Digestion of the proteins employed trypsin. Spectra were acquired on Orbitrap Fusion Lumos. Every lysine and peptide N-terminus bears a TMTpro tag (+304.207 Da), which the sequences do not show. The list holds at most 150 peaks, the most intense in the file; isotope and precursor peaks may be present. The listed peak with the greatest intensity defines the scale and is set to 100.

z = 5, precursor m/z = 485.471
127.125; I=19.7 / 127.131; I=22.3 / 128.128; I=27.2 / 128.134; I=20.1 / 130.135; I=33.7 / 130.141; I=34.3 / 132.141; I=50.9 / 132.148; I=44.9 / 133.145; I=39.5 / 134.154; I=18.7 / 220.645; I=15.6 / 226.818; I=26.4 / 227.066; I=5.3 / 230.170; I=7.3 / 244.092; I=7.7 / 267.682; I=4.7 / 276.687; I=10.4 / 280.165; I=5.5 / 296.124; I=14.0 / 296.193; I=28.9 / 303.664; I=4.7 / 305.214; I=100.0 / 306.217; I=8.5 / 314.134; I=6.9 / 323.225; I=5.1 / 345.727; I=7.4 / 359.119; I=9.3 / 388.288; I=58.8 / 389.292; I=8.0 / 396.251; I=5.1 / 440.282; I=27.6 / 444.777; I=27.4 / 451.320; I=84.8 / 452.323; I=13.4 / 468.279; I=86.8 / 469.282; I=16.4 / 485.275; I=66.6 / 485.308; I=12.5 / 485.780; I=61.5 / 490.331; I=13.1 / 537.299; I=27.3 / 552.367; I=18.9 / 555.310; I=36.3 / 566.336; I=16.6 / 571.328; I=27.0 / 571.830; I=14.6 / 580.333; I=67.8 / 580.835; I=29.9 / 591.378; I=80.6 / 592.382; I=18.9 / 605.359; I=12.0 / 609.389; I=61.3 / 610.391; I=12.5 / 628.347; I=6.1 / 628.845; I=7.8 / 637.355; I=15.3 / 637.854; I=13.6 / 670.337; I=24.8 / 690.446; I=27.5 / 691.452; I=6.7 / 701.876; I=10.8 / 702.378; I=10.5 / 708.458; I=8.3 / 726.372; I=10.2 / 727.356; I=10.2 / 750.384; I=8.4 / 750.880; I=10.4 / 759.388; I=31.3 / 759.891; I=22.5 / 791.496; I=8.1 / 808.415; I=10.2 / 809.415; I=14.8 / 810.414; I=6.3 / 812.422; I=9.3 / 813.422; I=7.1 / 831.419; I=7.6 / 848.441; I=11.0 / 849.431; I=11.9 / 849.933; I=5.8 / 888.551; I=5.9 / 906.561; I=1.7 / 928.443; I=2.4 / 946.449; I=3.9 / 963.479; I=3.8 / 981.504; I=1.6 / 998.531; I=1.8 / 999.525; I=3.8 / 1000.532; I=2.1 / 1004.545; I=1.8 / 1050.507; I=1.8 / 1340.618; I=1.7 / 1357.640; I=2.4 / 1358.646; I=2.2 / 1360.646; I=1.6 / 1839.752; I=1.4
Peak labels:
tag reporter: 127.125
tag reporter: 127.131
tag reporter: 128.128
tag reporter: 128.134
tag reporter: 130.135
tag reporter: 130.141
tag reporter: 132.141
tag reporter: 132.148
tag reporter: 133.145
tag reporter: 134.154
internal-NE: 244.092
y2-H2O²⁺: 267.682
y2²⁺: 276.687
internal-DPT-H2O: 296.124
y3-H2O²⁺: 296.193
tag ion: 305.214
tag ion M+1: 306.217
internal-DPT: 314.134
y4-H2O²⁺: 345.727
internal-NED: 359.119
y5-H2O²⁺: 396.251
a1: 440.282
y6-H2O²⁺: 444.777
y1: 451.320
y1 M+1: 452.323
b1: 468.279
b1 M+1: 469.282
internal-GK: 490.331
b2-H2O: 537.299
y2: 552.367
b2: 555.310
b5-H2O²⁺: 571.328
b5-H2O²⁺ M+1: 571.830
b5²⁺: 580.333
b5²⁺ M+1: 580.835
y3-H2O: 591.378
y3-H2O M+1: 592.382
internal-N[+0.9840]GK: 605.359
y3: 609.389
y3 M+1: 610.391
b6-H2O²⁺: 628.347
b6-NH3²⁺: 628.845
b6²⁺: 637.355
b6²⁺ M+1: 637.854
b3: 670.337
y4-H2O: 690.446
y4-H2O M+1: 691.452
b7²⁺: 701.876
b7²⁺ M+1: 702.378
y4: 708.458
b4: 727.356
b8-H2O²⁺: 750.384
b8-NH3²⁺: 750.880
b8²⁺: 759.388
b8²⁺ M+1: 759.891
y5-H2O: 791.496
b10-H2O²⁺: 849.431
b10-H2O²⁺ M+1: 849.933
y6-H2O: 888.551
y6: 906.561
Top hit: YSN[+0.9840]GKNEDPTVGTK - confident
Monoisotopic mass: 2422.3162 Da; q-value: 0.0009; From protein: Major outer membrane protein (Bd0427, Q6MQN4); Species: Bdellovibrio bacteriovorus